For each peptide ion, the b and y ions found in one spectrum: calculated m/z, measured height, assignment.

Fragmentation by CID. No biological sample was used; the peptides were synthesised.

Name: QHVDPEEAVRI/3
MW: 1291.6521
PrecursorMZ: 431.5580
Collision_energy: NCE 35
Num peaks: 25
132.10 8 y1+
133.57 1 b2++
229.66 5 y4++
266.12 2 b2+
288.20 21 y2+
289.14 8 b5++
294.18 14 y5++
353.66 90 b6++
358.70 3 y6++
365.19 23 b3+
387.27 55 y3+
407.23 22 y7++
418.18 100 b7++
453.70 48 b8++
458.31 78 y4+
464.74 5 y8++
480.22 21 b4+
503.24 9 b9++
514.27 1 y9++
577.27 4 b5+
581.29 32 b10++
582.80 7 y10++
587.35 65 y5+
706.32 19 b6+
835.36 3 b7+

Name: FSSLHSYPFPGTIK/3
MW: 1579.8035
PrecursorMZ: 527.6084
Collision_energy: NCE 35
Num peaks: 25
235.11 7 b2+
258.16 7 y5++
286.64 1 b5++
380.22 33 y7++
411.69 16 b7++
418.27 2 y4+
460.22 15 b8++
461.76 3 y8++
505.27 3 y9++
515.32 100 y5+
533.75 3 b9++
572.28 3 b5+
573.80 4 y10++
582.28 2 b10++
630.34 5 y11++
659.31 2 b6+
662.39 7 y6+
673.86 69 y12++
717.86 42 b13++
759.44 38 y7+
822.38 15 b7+
919.43 2 b8+
922.50 1 y8+
1009.54 1 y9+
1066.50 3 b9+

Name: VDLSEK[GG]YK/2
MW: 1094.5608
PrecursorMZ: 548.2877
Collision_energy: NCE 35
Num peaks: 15
215.10 24 b2+
310.18 18 y2+
328.19 13 b3+
384.70 3 y5++
415.22 8 b4+
441.24 65 y6++
475.23 2 b7++
498.75 14 y7++
552.31 10 y3+
681.36 46 y4+
768.39 100 y5+
786.40 12 b6+
881.47 66 y6+
949.46 12 b7+
996.50 15 y7+

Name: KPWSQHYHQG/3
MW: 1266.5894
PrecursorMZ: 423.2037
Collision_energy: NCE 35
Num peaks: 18
204.10 10 y2+
206.62 1 b3++
226.15 5 b2+
321.14 8 y5++
341.16 5 y3+
382.70 13 b6++
385.17 4 y6++
412.23 42 b3+
464.23 3 b7++
499.27 3 b4+
504.22 15 y4+
521.73 12 y8++
532.76 67 b8++
570.25 100 y9++
596.79 3 b9++
627.32 4 b5+
641.28 5 y5+
856.37 3 y7+

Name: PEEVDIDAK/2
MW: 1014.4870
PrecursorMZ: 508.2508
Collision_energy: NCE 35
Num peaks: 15
147.11 2 y1+
218.15 52 y2+
227.10 34 b2+
333.18 7 y3+
356.15 23 b3+
446.26 36 y4+
455.21 14 b4+
561.29 21 y5+
570.24 36 b5+
660.36 30 y6+
683.32 6 b6+
789.40 100 y7+
798.35 82 b7+
869.39 4 b8+
918.44 30 y8+